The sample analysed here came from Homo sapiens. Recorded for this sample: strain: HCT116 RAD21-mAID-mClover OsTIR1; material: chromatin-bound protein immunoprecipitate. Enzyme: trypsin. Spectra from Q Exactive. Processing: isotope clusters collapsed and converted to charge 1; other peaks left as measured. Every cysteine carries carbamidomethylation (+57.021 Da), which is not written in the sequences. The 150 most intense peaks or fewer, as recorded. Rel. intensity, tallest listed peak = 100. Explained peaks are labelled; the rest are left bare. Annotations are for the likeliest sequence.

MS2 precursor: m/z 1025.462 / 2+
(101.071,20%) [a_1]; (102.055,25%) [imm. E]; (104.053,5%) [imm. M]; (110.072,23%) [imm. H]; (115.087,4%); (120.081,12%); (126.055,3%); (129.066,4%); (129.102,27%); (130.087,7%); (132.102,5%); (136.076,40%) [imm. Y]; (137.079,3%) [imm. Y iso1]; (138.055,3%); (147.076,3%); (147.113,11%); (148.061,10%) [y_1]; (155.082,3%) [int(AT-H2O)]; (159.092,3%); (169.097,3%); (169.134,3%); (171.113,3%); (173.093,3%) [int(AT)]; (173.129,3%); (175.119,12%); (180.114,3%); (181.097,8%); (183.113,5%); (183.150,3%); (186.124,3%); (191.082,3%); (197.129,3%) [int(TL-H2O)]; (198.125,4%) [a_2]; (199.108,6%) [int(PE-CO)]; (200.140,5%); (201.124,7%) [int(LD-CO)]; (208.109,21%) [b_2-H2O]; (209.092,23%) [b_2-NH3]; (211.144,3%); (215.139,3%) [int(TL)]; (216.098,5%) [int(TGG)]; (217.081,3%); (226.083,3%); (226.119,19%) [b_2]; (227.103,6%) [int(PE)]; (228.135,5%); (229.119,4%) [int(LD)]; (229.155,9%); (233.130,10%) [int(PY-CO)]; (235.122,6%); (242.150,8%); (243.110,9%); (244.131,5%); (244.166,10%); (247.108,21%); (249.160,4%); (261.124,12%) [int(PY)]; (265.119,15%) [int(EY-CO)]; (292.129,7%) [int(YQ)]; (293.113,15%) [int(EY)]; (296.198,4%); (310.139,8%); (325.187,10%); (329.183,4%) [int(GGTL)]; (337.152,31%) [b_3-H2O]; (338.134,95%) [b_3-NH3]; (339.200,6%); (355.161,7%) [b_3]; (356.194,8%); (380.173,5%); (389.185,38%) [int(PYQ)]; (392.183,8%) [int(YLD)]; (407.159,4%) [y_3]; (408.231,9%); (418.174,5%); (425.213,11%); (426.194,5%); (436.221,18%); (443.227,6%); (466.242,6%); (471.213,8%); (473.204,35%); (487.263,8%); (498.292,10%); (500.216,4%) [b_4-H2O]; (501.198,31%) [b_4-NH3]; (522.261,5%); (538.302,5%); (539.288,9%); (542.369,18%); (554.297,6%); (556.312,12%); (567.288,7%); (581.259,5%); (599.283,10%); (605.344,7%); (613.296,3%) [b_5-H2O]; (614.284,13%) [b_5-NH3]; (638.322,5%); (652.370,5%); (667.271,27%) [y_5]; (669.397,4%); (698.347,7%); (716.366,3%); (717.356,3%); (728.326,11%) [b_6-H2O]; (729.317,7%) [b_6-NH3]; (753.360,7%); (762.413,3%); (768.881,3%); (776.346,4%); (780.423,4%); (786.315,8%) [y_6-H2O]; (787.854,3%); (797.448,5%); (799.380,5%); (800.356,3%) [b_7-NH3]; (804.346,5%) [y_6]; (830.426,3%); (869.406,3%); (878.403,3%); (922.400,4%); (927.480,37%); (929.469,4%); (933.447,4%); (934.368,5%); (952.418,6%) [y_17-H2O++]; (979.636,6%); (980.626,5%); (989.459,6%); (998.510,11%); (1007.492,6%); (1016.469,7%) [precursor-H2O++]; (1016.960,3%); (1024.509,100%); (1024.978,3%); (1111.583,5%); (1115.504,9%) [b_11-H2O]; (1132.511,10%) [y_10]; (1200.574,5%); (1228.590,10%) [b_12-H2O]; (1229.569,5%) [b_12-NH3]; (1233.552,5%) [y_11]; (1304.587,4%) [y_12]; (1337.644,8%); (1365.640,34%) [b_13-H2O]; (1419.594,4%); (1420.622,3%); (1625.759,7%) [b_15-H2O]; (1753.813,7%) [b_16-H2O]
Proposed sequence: QPEYLDATGGTLHPYQME
Probability correct: 90%
Modified residues: none
Chemical formula: C90H132N22O31S
Explained intensity: 48%
Measured neutral mass: 2048.909 Da
Order not fixed by the main ion series: Q1-P2, Y4-D6, G9-L12, P14-Y15, Q16-M17